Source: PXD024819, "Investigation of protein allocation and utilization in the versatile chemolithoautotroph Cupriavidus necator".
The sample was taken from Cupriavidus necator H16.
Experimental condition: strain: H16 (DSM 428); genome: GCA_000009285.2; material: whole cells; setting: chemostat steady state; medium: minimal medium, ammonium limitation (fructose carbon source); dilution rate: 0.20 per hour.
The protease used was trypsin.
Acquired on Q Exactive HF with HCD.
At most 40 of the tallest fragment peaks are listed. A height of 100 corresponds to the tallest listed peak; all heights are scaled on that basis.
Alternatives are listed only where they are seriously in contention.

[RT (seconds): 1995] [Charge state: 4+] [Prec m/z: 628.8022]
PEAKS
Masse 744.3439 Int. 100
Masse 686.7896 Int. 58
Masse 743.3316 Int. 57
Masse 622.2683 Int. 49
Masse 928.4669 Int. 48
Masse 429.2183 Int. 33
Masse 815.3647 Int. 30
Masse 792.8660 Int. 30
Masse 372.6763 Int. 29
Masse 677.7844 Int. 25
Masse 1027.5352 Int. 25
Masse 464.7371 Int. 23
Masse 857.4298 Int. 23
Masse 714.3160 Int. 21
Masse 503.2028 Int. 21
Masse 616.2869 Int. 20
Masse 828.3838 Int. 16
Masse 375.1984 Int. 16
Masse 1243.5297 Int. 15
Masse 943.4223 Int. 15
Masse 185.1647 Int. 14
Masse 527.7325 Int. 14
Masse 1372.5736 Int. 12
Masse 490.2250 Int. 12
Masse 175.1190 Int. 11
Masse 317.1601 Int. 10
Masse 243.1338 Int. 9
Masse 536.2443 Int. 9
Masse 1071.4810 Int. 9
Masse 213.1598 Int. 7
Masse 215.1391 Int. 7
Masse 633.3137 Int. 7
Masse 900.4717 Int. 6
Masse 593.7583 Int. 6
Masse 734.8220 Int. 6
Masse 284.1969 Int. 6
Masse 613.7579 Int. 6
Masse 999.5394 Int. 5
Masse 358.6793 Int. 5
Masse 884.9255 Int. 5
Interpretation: C[Carbamidomethyl]RADLQLAVIEGDQQTSHDAER
Confidence in the match: almost certain, 99%
Elemental formula: C101H166N34O39S
Calculated monoisotopic mass: 2511.1772 Da
Precursor mass error: +1.0 ppm
Explained intensity: 97%
Bond coverage: 16 of 21
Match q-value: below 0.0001
Protein match: Hydrogenase maturation factor HypB (hypB, P31902)
Residues: 124-145
Peaks accounted for: 175.1190 y_1, 185.1647 internal-VI-CO, 213.1598 internal-VI, 215.1391 internal-IE-CO, 243.1338 internal-IE, 284.1969 internal-LAV, 372.6763 b_6 2+, 375.1984 y_3, 429.2183 b_7 2+, 464.7371 b_8 2+, 490.2250 y_4, 503.2028 b_4, 527.7325 y_9-NH3 2+, 536.2443 y_9 2+, 593.7583 y_10 2+, 613.7579 y_11-NH3 2+, 616.2869 b_5, 622.2683 y_11 2+, 677.7844 y_12-H2O 2+, 686.7896 y_12 2+, 714.3160 y_6, 734.8220 y_13-NH3 2+, 743.3316 y_13 2+, 744.3439 b_6, 792.8660 y_14 2+, 815.3647 y_7, 828.3838 y_15 2+, 857.4298 b_7, 884.9255 y_16 2+, 900.4717 a_8, 928.4669 b_8, 943.4223 y_8, 999.5394 a_9, 1027.5352 b_9, 1071.4810 y_9, 1243.5297 y_11, 1372.5736 y_12